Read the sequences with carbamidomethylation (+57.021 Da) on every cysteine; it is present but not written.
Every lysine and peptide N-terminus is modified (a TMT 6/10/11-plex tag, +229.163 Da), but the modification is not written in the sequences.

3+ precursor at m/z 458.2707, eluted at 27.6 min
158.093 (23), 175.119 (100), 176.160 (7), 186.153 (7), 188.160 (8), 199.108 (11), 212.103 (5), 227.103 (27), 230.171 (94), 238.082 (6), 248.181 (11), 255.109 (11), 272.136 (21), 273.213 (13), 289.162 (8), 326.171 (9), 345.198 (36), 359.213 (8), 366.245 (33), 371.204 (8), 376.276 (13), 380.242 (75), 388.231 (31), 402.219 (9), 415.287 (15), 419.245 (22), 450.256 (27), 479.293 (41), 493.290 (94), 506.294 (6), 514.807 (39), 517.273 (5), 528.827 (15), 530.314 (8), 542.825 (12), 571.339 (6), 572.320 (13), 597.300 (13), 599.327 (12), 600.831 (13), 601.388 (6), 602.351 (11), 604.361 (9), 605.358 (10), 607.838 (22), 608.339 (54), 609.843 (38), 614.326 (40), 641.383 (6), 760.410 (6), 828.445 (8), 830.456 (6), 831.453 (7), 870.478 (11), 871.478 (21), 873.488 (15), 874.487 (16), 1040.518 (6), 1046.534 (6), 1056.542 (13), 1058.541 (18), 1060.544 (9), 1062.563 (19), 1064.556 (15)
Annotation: 175.119 y1 +R, 289.162 y2 +N, 388.231 y3 +V, 517.273 y4 +E, 614.326 y5 +P, 514.807 y7^2 +GK, 345.198 b1 +D, 402.219 b2 +G, 380.242 b3^2 +K, 493.290 b5^2 +PE, 542.825 b6^2 +V, 158.093 y1-17, 272.136 y2-17, 371.204 y3-17, 597.300 y5-17, 506.294 y7-17^2, 199.108 int. PE-28, 227.103 int. PE, 326.171 int. PEV, 415.287 int. GK, 641.383 int. GKPE, 230.171 cleaved tag
Best candidate: DGKPEVNR, probability 99%
Modifications: only the fixed ones | Monoisotopic mass: 1371.7876 Da | Cleavages seen: 7 of 7 | Protein match: Unconventional myosin-VI (Myo6, Q64331) | Location: 862-869 | Measured neutral mass: 1371.790 Da | Residues the ladder does not order: none

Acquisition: The sample was obtained from Mus musculus. Conditions of this sample: material: spinal cord, Triton X-100 insoluble fraction; extract: 0.5% Triton X-100 insoluble fraction. Enzyme used for proteolysis: trypsin. The measurements were made on Orbitrap Fusion Lumos.